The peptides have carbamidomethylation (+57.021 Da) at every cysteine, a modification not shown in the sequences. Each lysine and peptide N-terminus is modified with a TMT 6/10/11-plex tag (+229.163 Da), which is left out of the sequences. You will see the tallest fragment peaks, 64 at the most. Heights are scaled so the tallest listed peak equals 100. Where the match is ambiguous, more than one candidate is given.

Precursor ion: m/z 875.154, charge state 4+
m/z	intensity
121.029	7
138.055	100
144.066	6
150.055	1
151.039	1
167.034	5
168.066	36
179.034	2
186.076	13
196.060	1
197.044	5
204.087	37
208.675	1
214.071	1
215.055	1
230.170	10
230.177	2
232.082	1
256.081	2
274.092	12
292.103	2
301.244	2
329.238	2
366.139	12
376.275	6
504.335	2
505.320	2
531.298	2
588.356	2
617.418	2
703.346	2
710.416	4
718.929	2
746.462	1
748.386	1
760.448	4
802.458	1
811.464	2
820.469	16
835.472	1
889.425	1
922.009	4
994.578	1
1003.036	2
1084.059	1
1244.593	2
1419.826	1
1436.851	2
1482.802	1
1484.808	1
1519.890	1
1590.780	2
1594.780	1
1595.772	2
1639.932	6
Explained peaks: ox HexNAc fragment 138.055, ox HexNAc fragment 144.066, ox HexNAc-2H2O 168.066, ox HexNAc-H2O 186.076, ox HexNAc 204.087, cleaved tag 230.170, a(1) 301.244, b(1) 329.238, ox HexHexNAc 366.139, y(1) 376.275, y(2) 504.335, y(3) 617.418, Y0++ 718.929, y(4) 746.462, Y1++ 820.469, Y2++ 922.009, y(6) 994.578, Y3++ 1003.036, Y4++ 1084.059, Y0 1436.851, Y1 1639.932
Proposed peptide: VNFTEIQK, glycosylated (about 2061 Da of glycan, composition uncertain)
Match confidence: probable, 90%
Precursor neutral mass: 3496.587 Da

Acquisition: The sample was sourced from Homo sapiens. The proteins had been digested by trypsin. Run on Q Exactive HF, fragmented with HCD.